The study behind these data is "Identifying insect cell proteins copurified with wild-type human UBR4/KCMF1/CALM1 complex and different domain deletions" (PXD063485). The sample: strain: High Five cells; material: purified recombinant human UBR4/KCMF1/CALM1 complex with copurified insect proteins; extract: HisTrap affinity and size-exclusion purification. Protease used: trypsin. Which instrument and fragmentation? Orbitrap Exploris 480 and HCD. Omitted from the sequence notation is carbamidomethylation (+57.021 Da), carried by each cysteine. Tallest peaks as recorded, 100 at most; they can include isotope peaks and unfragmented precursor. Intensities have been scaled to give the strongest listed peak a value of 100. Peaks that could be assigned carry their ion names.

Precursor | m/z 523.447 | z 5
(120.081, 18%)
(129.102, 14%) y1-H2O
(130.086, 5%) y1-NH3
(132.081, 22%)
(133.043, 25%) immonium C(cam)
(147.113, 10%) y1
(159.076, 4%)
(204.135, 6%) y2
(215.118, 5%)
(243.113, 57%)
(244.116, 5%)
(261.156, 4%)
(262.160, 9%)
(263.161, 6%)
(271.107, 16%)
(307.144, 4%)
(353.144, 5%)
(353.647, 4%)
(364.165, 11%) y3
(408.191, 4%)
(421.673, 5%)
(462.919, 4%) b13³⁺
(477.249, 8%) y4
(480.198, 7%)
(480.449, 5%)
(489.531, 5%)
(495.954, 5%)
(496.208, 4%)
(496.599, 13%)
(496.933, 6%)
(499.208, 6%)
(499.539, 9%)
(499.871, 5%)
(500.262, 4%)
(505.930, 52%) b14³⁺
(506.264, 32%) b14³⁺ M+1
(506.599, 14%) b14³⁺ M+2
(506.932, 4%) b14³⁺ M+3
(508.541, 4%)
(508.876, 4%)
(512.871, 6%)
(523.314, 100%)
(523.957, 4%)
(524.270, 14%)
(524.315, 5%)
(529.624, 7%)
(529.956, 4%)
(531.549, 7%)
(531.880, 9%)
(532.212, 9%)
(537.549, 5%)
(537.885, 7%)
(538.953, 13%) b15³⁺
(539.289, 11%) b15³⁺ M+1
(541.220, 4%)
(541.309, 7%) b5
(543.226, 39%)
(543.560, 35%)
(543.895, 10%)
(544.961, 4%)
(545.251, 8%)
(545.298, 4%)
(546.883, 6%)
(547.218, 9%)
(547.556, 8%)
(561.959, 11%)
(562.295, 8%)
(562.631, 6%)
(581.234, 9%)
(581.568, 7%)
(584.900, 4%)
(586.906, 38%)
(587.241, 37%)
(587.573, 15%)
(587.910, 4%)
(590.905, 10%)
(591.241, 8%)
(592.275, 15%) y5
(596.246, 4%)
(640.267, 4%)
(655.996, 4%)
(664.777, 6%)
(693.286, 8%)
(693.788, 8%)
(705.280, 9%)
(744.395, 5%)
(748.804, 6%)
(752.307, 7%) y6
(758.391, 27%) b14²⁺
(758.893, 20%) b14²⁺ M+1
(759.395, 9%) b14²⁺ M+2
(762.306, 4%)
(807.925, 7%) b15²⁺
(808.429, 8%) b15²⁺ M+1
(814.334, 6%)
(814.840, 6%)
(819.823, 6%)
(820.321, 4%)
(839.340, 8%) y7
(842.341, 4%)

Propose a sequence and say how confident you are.
RGLVDHLSRHTGGEVCSCDICGK
Confidence: high

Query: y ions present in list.
y1, y2, y3, y4, y5, y6 and y7.